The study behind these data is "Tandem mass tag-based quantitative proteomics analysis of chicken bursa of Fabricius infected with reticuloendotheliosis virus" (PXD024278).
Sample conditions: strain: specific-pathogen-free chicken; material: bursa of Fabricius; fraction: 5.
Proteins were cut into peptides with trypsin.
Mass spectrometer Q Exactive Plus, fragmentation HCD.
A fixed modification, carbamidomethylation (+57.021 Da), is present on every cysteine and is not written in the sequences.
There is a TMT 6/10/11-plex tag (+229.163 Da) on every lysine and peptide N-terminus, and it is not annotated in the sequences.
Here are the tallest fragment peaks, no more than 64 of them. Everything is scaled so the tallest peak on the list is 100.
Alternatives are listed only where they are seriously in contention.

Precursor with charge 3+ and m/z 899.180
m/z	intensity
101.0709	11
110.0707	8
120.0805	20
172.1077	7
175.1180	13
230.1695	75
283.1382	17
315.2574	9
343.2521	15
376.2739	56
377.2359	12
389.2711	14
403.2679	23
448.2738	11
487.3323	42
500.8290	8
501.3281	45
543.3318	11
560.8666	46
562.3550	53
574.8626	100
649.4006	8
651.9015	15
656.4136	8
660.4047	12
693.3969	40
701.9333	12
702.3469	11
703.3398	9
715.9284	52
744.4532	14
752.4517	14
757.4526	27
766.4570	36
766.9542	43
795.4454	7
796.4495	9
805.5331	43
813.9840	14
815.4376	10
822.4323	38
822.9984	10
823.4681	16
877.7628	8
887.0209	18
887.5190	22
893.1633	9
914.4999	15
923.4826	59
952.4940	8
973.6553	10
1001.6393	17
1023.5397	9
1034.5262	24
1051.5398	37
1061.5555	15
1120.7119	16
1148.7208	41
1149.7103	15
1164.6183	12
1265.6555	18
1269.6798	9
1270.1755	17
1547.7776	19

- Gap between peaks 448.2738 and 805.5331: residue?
  For a gap of 357.2593, the match is lysine (K) with a TMT 6/10/11-plex tag, with residue mass 357.2579.

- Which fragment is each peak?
  y1 +K (376.27), y2 +W (562.36), y3 +M (693.40), y4 +E (822.43), y5 +T (923.48), y6 +Q (1051.54), y7 +L (1164.62), y8 +T (1265.66), b1 +F (377.24), b2 +A (448.27), b3 +K (805.53), b3^2 (403.27), b5 +PV (1001.64), b5^2 (501.33), b6 +F (1148.72), b6^2 (574.86), b8^2 +PG (651.90), b9^2 +Q (715.93), b10^2 +T (766.46), b11^2 +L (823.00), b12^2 +Q (887.02), y6-17 (1034.53), b10-18^2 (757.45), b11-18^2 (813.98), a5 (973.66), p-18^3 (893.16), internal PGQ (283.14), imm. Q (101.07), imm. F (120.08), intact tag (230.17), b10^2+i (766.95), b12^2+i (887.52)

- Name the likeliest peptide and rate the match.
  FAKPVFPGQTLQTEMWK
Certainty: 0.99

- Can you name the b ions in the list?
  b1, b2, b3, b5, b6, b8, b9, b10, b11 and b12.

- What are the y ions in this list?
  y1, y2, y3, y4, y5, y6, y7 and y8.

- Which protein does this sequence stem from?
  Peroxisomal multifunctional enzyme type 2 (HSD17B4, O42484), residues 563 to 579.